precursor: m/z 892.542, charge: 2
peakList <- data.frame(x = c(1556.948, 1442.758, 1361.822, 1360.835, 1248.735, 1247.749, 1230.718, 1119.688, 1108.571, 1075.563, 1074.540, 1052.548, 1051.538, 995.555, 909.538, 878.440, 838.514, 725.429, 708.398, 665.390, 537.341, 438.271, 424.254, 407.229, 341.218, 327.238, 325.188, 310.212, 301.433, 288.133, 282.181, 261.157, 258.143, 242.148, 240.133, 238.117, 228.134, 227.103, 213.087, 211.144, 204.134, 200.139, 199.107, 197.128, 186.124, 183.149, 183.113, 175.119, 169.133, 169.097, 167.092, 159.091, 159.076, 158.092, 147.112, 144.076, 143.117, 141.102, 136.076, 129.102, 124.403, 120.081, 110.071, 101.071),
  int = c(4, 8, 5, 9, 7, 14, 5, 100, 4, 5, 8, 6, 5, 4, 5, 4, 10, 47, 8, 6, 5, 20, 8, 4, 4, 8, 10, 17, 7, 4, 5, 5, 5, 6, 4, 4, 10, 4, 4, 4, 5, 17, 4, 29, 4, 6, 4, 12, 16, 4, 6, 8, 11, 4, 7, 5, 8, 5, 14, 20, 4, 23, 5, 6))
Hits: {"NLPVLQPLALPPGLSVR": "confident"}
Mods: none
Molecular formula: C83H142N22O21
Monoisotopic mass: 1783.0720 Da
Cleavages seen: 9 of 16
Protein's organism: Equus caballus
Precursor neutral mass: 1783.069 Da
Fragment ions:
101.071	Q immonium
158.092	y1-NH3
169.133	internal-PV-CO
175.119	y1
183.149	internal-LP-CO
197.128	internal-PV
200.139	a2
211.144	internal-LP
228.134	b2
240.133	internal-GLS-H2O
242.148	internal-LQ
258.143	internal-GLS
282.181	internal-PLA
310.212	internal-LPV
325.188	b3
341.218	internal-VLQ
407.229	b4-NH3
424.254	b4
438.271	internal-PVLQ
537.341	b5
665.390	b6
708.398	y7-NH3
725.429	y7
838.514	y8
909.538	y9
1119.688	y11
1230.718	y12-NH3
1247.749	y12
1360.835	y13
1556.948	y15

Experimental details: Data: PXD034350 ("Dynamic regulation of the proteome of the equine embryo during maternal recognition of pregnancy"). The sample originates from Equus caballus. The sample: material: embryo (conceptus). Digested with trypsin. Tandem mass spectra were obtained on Q Exactive HF by means of HCD fragmentation.